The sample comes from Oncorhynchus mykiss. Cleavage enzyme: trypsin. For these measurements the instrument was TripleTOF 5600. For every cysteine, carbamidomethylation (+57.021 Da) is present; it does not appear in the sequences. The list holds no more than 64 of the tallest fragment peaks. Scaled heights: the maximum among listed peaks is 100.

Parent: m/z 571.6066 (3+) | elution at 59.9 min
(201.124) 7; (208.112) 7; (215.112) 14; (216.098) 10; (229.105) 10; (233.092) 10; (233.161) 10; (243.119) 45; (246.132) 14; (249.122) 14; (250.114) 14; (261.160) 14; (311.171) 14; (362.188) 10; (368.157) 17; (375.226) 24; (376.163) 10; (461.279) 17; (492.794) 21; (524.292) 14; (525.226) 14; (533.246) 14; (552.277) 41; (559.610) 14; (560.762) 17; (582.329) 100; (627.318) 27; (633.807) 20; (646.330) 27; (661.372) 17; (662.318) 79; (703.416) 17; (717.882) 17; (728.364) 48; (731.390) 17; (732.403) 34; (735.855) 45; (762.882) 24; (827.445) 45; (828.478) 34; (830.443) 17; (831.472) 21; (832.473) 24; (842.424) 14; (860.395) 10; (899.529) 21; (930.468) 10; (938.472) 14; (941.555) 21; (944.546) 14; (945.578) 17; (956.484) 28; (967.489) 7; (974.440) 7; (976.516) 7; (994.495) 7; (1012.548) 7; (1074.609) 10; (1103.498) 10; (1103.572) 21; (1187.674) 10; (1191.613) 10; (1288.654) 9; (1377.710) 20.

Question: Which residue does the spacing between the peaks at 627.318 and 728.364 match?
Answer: Between the peaks lies a gap of 101.046, matching threonine (T), for which the residue mass is 101.048.

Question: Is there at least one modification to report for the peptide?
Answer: None to report.

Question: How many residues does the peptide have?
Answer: It contains 16 residues.

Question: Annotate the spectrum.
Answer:
  662.318 y11^2
  728.364 y6
  827.445 y7
  735.855 y12^2
  552.277 y9^2
  956.484 y8
  627.318 y5
  633.807 y10^2
  368.157 internal FGY
  938.472 y8-18

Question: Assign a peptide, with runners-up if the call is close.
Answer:
  GGGAFGYFEVTHDISR: very high

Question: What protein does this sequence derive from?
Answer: Catalase (LOC110486039, A0A8C7U2V0), residues 66 to 81; the same sequence is also encoded elsewhere (other genes: 4).

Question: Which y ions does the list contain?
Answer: y5, y6, y7, y8, y9, y10, y11 and y12.

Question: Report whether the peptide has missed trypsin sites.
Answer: None present.

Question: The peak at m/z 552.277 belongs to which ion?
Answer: The m/z 552.277 peak is y9^2, meaning the last 9 residues (FEVTHDISR), charge 2+.